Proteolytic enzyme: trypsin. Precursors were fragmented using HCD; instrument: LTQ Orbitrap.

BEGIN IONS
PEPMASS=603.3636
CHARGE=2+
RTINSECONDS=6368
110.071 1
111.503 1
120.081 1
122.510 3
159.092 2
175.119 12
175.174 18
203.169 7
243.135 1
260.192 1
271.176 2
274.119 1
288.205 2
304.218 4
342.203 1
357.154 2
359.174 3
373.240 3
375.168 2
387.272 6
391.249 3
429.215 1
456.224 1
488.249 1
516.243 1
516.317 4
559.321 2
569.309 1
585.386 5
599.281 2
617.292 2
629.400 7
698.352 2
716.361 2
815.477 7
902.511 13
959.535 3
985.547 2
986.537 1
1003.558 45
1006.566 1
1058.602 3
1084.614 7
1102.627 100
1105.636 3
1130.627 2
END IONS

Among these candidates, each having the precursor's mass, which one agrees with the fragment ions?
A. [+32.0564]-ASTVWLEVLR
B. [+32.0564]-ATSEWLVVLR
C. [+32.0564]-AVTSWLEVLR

Answer: C, [+32.0564]-AVTSWLEVLR. Matched b and y ions stand at 8 for A, 4 for B and 12 for C.

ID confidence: 90%
Peak annotations: y9 (1102.627), y8 (1003.558), a2 (175.174), y7 (902.511), y1 (175.119), b2 (203.169), y6 (815.477), y5 (629.400), y9-H2O (1084.614), y3 (387.272), b3 (304.218), y4 (516.317), b4 (391.249), b4-H2O (373.240), y2-NH3 (271.176), imm(W) (159.092), y2 (288.205), y8-H2O (985.547), internal TSW (375.168), b5-H2O (559.321), internal TSW-H2O (357.154), internal TSWL (488.249), internal LEV (342.203), internal LE (243.135), internal WLE (429.215), internal SWLE (516.243), y8-NH3 (986.537), internal SW (274.119)